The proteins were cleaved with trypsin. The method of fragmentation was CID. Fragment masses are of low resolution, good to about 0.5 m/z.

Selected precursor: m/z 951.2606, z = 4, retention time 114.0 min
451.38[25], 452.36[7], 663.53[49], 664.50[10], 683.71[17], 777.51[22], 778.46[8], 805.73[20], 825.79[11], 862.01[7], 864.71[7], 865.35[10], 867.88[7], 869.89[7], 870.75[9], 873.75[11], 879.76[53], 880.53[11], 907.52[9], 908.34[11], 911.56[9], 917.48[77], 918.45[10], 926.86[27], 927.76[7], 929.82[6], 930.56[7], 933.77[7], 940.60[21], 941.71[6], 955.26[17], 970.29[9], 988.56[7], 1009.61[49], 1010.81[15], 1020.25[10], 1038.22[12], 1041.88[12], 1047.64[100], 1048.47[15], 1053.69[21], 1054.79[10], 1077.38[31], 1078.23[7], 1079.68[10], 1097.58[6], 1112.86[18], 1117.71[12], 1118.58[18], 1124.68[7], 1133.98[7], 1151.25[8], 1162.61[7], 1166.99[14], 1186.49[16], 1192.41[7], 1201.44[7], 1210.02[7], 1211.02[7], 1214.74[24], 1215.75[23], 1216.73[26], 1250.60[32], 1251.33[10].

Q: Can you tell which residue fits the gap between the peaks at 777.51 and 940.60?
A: Difference 163.09, in line with tyrosine (Y) (residue mass 163.06).

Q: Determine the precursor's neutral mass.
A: With 1.00728 as the proton mass, (m/z − 1.00728) × 4 = 3801.013 Da.

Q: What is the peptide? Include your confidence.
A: [+304.2071]-VK[+304.2071]PESTDEDLESVDAFQHLIYNPDK[+304.2071]
Chance of being right: 0.99

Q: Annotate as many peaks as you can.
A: 451.38 y1; 663.53 y3; 777.51 y4; 940.60 y5; 1053.69 y6; 933.77 b3; 683.71 b7++; 805.73 b9++; 862.01 b10++; 926.86 b11++; 970.29 b12++; 1077.38 b14++; 1112.86 b15++; 1186.49 b16++; 1250.60 b17++; 879.76 b18+++; 917.48 b19+++; 955.26 b20+++; 1009.61 b21+++; 1047.64 b22+++; 452.36 y1 isotope; 664.50 y3 isotope; 778.46 y4 isotope; 941.71 y5 isotope; 1054.79 y6 isotope

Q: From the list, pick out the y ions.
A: y1, y3, y4, y5 and y6.